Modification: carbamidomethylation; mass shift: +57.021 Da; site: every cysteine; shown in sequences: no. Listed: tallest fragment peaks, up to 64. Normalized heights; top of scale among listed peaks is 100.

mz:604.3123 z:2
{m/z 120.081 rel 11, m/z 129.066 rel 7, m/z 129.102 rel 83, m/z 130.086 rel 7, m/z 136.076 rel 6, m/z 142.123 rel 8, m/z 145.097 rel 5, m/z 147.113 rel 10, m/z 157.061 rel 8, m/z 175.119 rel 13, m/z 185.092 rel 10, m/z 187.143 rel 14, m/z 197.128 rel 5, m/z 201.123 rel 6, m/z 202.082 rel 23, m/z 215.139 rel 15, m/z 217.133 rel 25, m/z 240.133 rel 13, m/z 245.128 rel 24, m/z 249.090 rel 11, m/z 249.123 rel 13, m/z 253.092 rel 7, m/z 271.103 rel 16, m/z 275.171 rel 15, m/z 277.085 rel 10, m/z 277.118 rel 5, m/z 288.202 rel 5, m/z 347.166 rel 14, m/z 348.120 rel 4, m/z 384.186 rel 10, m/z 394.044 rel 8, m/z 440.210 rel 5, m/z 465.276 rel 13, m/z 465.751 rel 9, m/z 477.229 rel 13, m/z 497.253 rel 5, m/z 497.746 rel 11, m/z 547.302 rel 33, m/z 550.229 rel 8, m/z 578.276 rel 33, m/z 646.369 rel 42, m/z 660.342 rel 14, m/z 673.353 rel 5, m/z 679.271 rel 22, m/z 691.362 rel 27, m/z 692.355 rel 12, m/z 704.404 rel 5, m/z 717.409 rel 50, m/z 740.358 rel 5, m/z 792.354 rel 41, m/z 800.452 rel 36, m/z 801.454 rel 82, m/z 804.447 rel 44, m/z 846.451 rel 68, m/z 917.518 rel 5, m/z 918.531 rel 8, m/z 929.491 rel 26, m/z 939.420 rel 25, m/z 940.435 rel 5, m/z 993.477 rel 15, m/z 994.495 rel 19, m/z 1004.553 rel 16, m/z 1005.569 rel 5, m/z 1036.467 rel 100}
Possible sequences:
1) LTM[Oxidation]EAVCVIR: very high, 99%
Modified residues: oxidation on M3 | Formula: C50H90N14O16S2 | Monoisotopic mass: 1206.6101 Da | Error: -0.0 ppm | Explained intensity: 24% | Bond coverage: 7 of 9 | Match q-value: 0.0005 | Protein match: Dynein, axonemal, heavy chain 3, isoform D (Dnah3, Q9VZ77) | Observed mass: 1206.610 Da | Stretches of unproven order: L1-T2, C7-V8
Labelled peaks: 175.12 -> y1 | 187.14 -> a2 | 197.13 -> b2-H2O | 215.14 -> b2 | 288.20 -> y2 | 348.12 -> int(M[Oxidation]EA) | 497.25 -> y8^2 | 547.30 -> y4 | 646.37 -> y5 | 717.41 -> y6 | 846.45 -> y7 | 929.49 -> y8-CH4SO | 993.48 -> y8
Further peaks fit a co-eluting peptide: NSSLLLTGSADK (2+), giving 147.11 -> y1 | 202.08 -> b2 | 477.23 -> y5 | 578.28 -> y6 | 691.36 -> y7 | 804.45 -> y8

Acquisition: Species of origin: Drosophila melanogaster. Sample conditions: strain: w1118; material: sperm from seminal vesicles; time: 7 days old; medium: cornmeal medium. Proteolysis: trypsin. Mass spectrometer: Q Exactive.